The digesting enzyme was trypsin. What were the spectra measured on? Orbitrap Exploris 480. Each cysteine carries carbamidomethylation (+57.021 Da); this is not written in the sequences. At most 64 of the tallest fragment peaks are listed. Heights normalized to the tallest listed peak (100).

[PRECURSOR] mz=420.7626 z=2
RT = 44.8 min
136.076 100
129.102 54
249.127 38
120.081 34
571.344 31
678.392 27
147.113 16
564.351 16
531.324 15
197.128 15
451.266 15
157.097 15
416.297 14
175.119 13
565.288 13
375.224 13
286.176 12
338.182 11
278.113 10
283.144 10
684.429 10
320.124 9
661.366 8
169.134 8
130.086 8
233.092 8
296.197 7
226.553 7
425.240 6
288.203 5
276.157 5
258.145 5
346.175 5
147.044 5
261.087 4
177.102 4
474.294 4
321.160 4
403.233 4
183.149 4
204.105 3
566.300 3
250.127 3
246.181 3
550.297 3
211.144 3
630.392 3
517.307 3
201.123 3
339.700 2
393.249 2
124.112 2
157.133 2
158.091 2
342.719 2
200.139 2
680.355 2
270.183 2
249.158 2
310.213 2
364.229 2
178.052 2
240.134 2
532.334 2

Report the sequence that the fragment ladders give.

The precursor has m/z 420.7626 and charge 2+, which gives a neutral mass of 839.511 Da.

Stepping through the y ions from the C-terminus, beginning from water plus a proton (19.018):
y1 147.113: +128.095 = K
y2 276.157: +129.044 = E
y3 375.224: +99.067 = V
y4 474.294: +99.070 = V
y5 571.344: +97.050 = P
y6 684.429: +113.085 = L/I
Step from the last y ion to MH+: 156.09 = perhaps R, or G + V (order unknown)

b-ion series, N-terminus onward, starting at 1.007 (a proton):
b? 157.097: +156.090 = perhaps R, or G + V (order unknown)
b? 270.183: +113.086 = L/I

Reading, N- to C-terminus: [gap 156.090]LPVVEK (unresolved stretches are given as masses). L = Leu or Ile.

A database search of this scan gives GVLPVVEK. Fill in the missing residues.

GV accounts for the 156.090 gap (calc. 156.090).
The whole peptide comes to 839.512 Da, against 839.511 measured.

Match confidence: 99%
Peak assignments: y1 at 147.113; y2 at 276.157; y3 at 375.224; y4 at 474.294; y5 at 571.344; y5²⁺ at 286.176; y6 at 684.429; y6²⁺ at 342.719; b2 at 157.097; b3 at 270.183; y1-NH3 at 130.086; y2-H2O at 258.145; a2 at 129.102; int(PVV) at 296.197; int(VLP) at 310.213; int(PVVE) at 425.240